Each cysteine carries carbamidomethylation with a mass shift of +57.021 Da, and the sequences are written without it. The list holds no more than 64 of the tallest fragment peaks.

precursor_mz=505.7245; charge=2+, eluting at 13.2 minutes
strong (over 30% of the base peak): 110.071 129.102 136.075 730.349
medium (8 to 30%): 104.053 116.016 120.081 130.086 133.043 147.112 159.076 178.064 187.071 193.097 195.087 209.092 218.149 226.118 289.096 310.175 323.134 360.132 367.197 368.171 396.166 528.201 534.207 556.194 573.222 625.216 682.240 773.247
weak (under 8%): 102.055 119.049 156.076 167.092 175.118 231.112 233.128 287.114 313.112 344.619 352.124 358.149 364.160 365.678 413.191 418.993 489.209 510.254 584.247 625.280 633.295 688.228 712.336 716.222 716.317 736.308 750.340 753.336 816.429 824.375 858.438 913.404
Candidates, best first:
- DAAQDAEYK (firm)
Elemental formula: C42H63N11O18 | Monoisotopic mass: 1009.4353 Da | Precursor mass error: -0.8 ppm | Share of listed intensity explained: 38% | Backbone bonds with an ion: 6 of 8 | Neutral mass: 1009.434 Da
Peak labels: 147.112 is y1; 310.175 is y2; 510.254 is y4; 625.280 is y5; 753.336 is y6; 824.375 is y7; 187.071 is b2; 129.102 is y1-18; 130.086 is y1-17; 736.308 is y6-17; 368.171 is y6-18^2; 159.076 is a2; 102.055 is imm(E); 136.075 is imm(Y)

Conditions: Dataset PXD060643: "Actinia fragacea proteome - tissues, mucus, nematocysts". The sample is from Actinia fragacea. The sample: extract: SDT buffer protein extract, trypsin digest. Digestion: trypsin. Instrument | Q Exactive HF.